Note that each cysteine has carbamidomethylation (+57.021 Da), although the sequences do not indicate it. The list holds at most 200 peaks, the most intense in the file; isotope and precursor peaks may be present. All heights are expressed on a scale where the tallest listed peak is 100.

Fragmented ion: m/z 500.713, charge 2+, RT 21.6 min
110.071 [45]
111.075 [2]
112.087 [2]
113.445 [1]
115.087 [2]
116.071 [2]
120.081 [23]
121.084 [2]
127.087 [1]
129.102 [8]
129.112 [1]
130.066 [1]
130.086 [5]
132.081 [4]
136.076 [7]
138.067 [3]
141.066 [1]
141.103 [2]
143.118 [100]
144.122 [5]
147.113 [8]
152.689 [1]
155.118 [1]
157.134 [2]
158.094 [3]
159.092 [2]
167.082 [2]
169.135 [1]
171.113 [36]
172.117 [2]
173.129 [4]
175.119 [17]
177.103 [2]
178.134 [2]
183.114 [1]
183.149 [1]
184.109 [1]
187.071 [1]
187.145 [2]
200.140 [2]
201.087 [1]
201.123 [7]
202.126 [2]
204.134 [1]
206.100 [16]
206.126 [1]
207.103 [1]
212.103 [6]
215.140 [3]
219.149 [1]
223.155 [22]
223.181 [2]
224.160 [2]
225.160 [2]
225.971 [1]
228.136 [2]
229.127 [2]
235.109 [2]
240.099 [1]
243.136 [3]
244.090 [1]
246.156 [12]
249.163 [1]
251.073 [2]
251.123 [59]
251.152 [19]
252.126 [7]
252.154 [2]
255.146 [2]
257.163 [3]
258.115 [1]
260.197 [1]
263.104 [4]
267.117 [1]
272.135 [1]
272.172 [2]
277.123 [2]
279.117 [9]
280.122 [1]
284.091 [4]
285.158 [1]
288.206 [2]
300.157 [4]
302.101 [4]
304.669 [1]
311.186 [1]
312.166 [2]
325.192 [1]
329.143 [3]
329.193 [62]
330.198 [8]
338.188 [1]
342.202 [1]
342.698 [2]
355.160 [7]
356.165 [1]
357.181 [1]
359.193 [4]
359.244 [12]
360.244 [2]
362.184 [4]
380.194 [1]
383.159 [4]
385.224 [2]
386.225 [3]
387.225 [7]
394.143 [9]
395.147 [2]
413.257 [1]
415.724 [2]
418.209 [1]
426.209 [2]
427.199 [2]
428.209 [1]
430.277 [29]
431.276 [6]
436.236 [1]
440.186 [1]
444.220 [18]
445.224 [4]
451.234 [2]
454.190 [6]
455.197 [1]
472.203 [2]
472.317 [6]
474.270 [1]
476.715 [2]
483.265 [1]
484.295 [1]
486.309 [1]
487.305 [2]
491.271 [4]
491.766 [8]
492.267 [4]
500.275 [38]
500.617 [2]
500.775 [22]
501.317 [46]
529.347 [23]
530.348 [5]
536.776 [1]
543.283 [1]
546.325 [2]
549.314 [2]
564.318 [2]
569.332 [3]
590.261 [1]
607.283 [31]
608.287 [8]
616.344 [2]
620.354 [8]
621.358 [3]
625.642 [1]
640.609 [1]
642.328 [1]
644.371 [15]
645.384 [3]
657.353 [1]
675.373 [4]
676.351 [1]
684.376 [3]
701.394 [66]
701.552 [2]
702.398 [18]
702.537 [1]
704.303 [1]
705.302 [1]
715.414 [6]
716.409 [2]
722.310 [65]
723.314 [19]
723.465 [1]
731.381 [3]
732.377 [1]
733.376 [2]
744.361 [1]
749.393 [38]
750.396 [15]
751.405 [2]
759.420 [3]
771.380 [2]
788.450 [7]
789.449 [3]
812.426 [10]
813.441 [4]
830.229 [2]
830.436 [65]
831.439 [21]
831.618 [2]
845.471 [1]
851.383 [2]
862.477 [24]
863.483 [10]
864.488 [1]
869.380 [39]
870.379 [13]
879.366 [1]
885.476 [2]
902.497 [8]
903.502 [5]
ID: MFDYN(deam)GPR (confidence 99%)
PTMs: deamidation on N5
Calculated monoisotopic mass: 999.4120 Da
Bonds covered: 7 of 7
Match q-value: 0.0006
Measured neutral mass: 999.411 Da
Ion assignments: y1 = 175.119, y2 = 272.172, y3 = 329.193, y4 = 444.220, y5 = 607.283, y6 = 722.310, y7 = 869.380, b2 = 279.117, b3 = 394.143, y1-17 = 158.094, y2-17 = 255.146, y3-17 = 312.166, y4-18 = 426.209, y5-17 = 590.261, y6-18 = 704.303, a2 = 251.123, imm R-17 = 112.087, imm F = 120.081, imm R = 129.112, imm Y = 136.076, imm F isotope = 121.084, a2 isotope = 252.126, b2 isotope = 280.122, y3 isotope = 330.198, b3 isotope = 395.147, y4 isotope = 445.224, y5 isotope = 608.287, y6 isotope = 723.314, y7 isotope = 870.379

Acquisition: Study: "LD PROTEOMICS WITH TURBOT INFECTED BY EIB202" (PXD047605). Taxonomy: Scophthalmus maximus. The sample: material: liver lipid droplets; time: 48 hours post-injection; treatment: PBS injection (control). Digestion: trypsin. Fragment spectra were generated by HCD and measured on Q Exactive HF.